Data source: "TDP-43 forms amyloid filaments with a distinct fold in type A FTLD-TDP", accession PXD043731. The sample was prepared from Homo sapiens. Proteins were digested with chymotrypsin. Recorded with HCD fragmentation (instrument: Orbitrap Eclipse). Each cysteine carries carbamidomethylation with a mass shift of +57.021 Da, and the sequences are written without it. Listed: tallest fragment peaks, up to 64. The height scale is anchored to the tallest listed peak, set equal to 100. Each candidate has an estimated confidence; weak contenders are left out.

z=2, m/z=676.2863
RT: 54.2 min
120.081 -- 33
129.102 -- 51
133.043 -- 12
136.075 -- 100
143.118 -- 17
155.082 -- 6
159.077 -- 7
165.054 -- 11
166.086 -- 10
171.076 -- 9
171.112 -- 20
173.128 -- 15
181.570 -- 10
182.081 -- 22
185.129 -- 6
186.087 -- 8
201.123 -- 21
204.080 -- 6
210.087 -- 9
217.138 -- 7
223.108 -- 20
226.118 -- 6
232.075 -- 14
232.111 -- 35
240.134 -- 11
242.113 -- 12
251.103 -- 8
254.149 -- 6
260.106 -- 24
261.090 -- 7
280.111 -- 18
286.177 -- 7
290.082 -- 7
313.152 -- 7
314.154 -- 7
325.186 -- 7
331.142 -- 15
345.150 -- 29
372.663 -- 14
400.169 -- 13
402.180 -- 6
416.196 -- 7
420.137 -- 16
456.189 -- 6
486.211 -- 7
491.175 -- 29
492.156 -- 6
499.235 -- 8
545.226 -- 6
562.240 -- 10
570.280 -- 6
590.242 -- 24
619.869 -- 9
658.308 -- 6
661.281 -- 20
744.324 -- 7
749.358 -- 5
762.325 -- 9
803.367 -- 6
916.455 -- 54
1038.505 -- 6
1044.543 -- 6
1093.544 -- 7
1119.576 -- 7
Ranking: {"CVCAVATGTSYY": "99%"}
Modified residues: only the fixed ones
Formula: C57H86N14O20S2
Theoretical neutral mass: 1350.5584 Da
Mass error: -0.3 ppm
Backbone bonds with an ion: 7 of 11
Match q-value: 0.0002
From protein: Disco-interacting protein 2 homolog C (DIP2C, Q9Y2E4)
Species: Homo sapiens
Ion assignments:
mz,ion
133.04,a1
136.08,imm Y
182.08,y1
232.11,a2
260.11,b2
331.14,int. VCA
402.18,int. CAVA
420.14,b3
491.18,b4
590.24,b5
661.28,b6
744.32,b7-H2O
762.33,b7